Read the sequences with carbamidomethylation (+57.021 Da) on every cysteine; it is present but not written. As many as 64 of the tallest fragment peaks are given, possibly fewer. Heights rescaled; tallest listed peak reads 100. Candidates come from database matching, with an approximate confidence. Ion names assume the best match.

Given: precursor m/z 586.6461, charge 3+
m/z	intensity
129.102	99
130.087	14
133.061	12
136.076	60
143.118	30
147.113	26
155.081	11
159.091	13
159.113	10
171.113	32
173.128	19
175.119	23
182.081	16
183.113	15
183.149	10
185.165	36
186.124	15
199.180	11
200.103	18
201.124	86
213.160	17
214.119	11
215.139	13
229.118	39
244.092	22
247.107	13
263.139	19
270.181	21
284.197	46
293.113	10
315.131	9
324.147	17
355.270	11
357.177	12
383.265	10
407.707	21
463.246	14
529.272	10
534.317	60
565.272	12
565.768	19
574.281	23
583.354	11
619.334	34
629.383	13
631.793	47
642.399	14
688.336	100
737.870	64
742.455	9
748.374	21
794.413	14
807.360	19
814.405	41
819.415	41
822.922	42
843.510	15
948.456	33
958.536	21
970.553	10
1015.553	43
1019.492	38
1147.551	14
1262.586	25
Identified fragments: 147.113 (y1 +K), 463.246 (y3 +CR), 619.334 (y5 +GV), 748.374 (y6 +E), 819.415 (y7 +A), 948.456 (y8 +E), 1019.492 (y9 +A), 1147.551 (y10 +Q), 574.281 (y10++), 1262.586 (y11 +D), 631.793 (y11++), 688.336 (y12++ +L), 737.870 (y13++ +V), 794.413 (y14++ +L), 822.922 (y15++ +G), 171.113 (b2 +LG), 284.197 (b3 +L), 383.265 (b4 +V), 129.102 (y1-H2O), 130.087 (y1-NH3), 565.272 (y10-H2O++), 565.768 (y10-NH3++), 814.405 (y15-NH3++), 143.118 (a2), 355.270 (a4), 185.165 (int LV-CO), 200.103 (int QA), 201.124 (int LD-CO), 213.160 (int LV), 229.118 (int LD), 244.092 (int DQ), 270.181 (int GLV), 315.131 (int DQA), 357.177 (int LDQ)
Candidate sequences:
* LGLVLDQAEAEGVCRK, very high, 99%
Mods: only the fixed ones | Formula: C74H128N22O25S | Monoisotopic mass: 1756.9142 Da | Bond coverage: 13 of 15 | Protein: Calcyphosin (CAPS, Q13938) | Species: Homo sapiens | Order not fixed by the main ion series: G12-V13, C14-R15

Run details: Source organism: Homo sapiens. Recorded for this sample: material: lung tissue; clinical group: lung adenocarcinoma tumor; method: nanoLC-MS/MS, Q Exactive Plus, data-dependent, label-free. The peptides result from digestion with trypsin. Acquired with HCD fragmentation.